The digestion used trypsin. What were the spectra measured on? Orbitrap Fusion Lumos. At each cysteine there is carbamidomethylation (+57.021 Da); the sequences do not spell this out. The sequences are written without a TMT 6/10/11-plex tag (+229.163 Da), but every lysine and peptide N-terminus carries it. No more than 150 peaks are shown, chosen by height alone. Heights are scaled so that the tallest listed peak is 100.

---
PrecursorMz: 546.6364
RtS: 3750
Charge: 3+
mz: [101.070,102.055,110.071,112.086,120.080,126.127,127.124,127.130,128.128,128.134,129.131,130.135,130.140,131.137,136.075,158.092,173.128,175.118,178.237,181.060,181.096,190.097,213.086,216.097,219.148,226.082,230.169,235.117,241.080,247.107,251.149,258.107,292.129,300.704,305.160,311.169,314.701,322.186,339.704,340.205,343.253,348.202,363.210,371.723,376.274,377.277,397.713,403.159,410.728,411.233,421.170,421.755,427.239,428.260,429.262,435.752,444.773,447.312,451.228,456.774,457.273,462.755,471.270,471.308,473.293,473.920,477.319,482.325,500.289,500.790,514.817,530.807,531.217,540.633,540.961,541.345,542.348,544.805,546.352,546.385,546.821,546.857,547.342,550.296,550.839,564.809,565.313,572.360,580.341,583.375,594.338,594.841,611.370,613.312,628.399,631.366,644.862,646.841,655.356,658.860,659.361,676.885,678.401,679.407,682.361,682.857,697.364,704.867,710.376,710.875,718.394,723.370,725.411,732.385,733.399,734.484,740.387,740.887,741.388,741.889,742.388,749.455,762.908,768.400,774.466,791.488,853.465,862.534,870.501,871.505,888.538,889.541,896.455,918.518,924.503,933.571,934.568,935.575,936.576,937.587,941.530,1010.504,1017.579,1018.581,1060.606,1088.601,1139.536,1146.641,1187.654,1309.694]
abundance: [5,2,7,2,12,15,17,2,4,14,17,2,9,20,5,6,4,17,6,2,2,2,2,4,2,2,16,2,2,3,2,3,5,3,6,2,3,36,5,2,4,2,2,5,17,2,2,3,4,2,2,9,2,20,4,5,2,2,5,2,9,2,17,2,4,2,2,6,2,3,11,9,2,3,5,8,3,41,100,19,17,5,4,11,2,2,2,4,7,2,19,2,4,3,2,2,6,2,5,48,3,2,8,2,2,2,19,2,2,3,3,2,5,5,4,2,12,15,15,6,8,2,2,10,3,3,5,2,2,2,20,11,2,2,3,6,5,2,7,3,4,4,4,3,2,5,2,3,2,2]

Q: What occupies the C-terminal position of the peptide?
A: Residue: arginine (R).

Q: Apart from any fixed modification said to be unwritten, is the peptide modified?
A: No.

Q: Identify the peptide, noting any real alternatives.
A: LRENQAFVEFR (0.99)

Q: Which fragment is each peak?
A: imm(Q) at 101.070, imm(E) at 102.055, imm(R-17) at 112.086, imm(F) at 120.080, reporter ion at 126.127, reporter ion at 127.124, reporter ion at 127.130, reporter ion at 128.128, reporter ion at 128.134, reporter ion at 129.131, reporter ion at 130.135, reporter ion at 130.140, reporter ion at 131.137, y1-17 at 158.092, y1 at 175.118, tag ion at 230.169, y2-17 at 305.160, b3^2+ at 314.701, y2 at 322.186, b1 at 343.253, b4-17^2+ at 363.210, b4^2+ at 371.723, b5-17^2+ at 427.239, b5^2+ at 435.752, y3 at 451.228, b6-17^2+ at 462.755, b6^2+ at 471.270, b2-17 at 482.325, prec-18^3+ at 540.633, prec-17^3+ at 540.961, b7^2+ at 544.805, y4 at 550.296, b8^2+ at 594.338, b8^2+ iso1 at 594.841, b3-17 at 611.370, b3 at 628.399, b9^2+ at 658.860, b9^2+ iso1 at 659.361, y5 at 697.364, b4-17 at 725.411, y6 at 768.400, b5-17 at 853.465, b5 at 870.501, b5 iso1 at 871.505, y7 at 896.455, b6-17 at 924.503, b6 at 941.530, y8 at 1010.504, a7 at 1060.606, b7 at 1088.601, y9 at 1139.536

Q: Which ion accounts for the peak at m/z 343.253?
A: m/z 343.253 = b1; the first residue (L), charge 1+.